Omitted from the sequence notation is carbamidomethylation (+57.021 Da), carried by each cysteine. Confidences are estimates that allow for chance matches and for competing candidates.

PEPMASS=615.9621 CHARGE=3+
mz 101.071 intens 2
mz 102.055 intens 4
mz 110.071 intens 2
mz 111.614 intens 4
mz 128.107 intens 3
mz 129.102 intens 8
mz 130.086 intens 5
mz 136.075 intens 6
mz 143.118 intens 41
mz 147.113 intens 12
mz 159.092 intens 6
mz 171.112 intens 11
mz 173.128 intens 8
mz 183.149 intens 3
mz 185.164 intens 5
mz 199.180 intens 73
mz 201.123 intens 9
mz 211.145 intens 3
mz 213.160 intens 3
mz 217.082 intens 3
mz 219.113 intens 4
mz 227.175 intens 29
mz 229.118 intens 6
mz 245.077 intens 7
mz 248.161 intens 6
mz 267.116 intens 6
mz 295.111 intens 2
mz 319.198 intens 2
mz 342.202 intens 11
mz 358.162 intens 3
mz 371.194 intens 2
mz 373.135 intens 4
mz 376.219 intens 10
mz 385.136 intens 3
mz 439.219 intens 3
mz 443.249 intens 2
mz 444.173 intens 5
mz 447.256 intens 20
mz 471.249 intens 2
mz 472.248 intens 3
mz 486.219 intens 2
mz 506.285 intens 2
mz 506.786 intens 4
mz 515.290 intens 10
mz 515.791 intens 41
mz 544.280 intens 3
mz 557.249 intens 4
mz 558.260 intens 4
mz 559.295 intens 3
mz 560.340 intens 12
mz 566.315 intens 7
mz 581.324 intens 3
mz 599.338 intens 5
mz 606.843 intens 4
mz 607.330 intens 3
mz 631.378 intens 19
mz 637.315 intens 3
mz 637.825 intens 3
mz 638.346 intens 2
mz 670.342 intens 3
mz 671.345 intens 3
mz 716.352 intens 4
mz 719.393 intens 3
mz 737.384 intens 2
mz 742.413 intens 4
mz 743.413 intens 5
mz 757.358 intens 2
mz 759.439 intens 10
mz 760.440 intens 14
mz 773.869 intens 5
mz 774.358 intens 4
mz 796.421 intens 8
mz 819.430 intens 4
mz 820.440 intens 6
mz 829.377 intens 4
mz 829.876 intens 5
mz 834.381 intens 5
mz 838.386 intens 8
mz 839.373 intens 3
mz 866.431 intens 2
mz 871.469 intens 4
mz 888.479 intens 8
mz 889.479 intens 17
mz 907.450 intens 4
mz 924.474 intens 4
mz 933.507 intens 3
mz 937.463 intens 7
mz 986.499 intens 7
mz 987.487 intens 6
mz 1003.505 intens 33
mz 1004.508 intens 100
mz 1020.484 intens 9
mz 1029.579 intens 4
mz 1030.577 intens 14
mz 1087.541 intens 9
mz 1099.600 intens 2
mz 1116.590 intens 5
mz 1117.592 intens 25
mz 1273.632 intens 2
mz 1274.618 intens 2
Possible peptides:
1. GIEDGTWYQGTAKYEK (0.99)
PTMs: none; Elemental formula: C83H120N20O28; Calculated monoisotopic mass: 1844.8581 Da; Explained intensity: 19%; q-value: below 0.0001; Precursor neutral mass: 1844.864 Da
Peak assignments:
- 143.118: a2
- 147.113: y1
- 171.112: b2
- 1087.541: y9
- 129.102: y1-H2O
- 796.421: y7
- 838.386: y14++
- 136.075: Imm-Y
- 159.092: Imm-W
- 829.876: y14-NH3++
- 773.869: y13++
- 130.086: y1-NH3
- 102.055: Imm-E
- 829.377: y14-H2O++
- 907.450: y8-NH3
- 716.352: y12++
- 924.474: y8
- 637.315: y10++
- 439.219: y3
- 544.280: y9++
- 101.071: Imm-Q
- 638.346: y5
- 1273.632: y10
Likely co-fragmented peptide: ILDEQAIAGATK/2 at m/z 615.34, with b2 227.175, y2 248.161, y3 319.198, b3 342.202, y4 376.219, y5 447.256, b4 471.249, y6 560.340, y7 631.378, b6 670.342, y8 759.439, y9 888.479, y10 1003.505, y11 1116.590

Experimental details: Protease: trypsin. Spectra from Orbitrap Exploris 480, fragmentation method HCD.